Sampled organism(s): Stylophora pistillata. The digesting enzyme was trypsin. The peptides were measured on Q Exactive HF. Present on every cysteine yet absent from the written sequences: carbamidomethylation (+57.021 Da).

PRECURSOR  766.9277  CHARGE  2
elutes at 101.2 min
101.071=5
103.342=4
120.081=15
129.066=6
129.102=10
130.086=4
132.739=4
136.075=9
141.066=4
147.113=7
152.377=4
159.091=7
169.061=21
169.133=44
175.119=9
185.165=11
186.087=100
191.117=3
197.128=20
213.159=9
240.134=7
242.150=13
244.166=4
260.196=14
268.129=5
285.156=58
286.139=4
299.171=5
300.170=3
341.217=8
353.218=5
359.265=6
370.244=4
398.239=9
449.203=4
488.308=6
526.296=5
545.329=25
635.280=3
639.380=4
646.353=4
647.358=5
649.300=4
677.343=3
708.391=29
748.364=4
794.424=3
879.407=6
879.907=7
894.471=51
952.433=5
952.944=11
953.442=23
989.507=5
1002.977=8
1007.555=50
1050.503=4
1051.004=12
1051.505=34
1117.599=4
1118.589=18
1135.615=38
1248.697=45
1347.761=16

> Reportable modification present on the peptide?
No, there is none to report.

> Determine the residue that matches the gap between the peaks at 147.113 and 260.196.
The gap is 113.083, which matches leucine or isoleucine (L/I), residue mass 113.084.

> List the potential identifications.
GQVLQLWYGEVLK
Confidence: 0.99

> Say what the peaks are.
imm Q 101.071, y1-H2O 129.102, y1-NH3 130.086, imm Y 136.075, y1 147.113, imm W 159.091, b2-NH3 169.061, internal VL-CO 185.165, b2 186.087, internal VL 213.159, internal LQ 242.150, y2 260.196, b3-NH3 268.129, b3 285.156, internal GEV 286.139, internal LW 300.170, internal QVL 341.217, y3 359.265, a4 370.244, b4 398.239, internal YGEV 449.203, y4 488.308, b5 526.296, y5 545.329, b6 639.380, y6 708.391, y7 894.471, y8 1007.555, y9-H2O 1117.599, y9-NH3 1118.589, y9 1135.615, y10 1248.697, y11 1347.761

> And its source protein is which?
Uncharacterized protein (AWC38_SpisGene3990, A0A2B4SQM2), residues 186 to 198.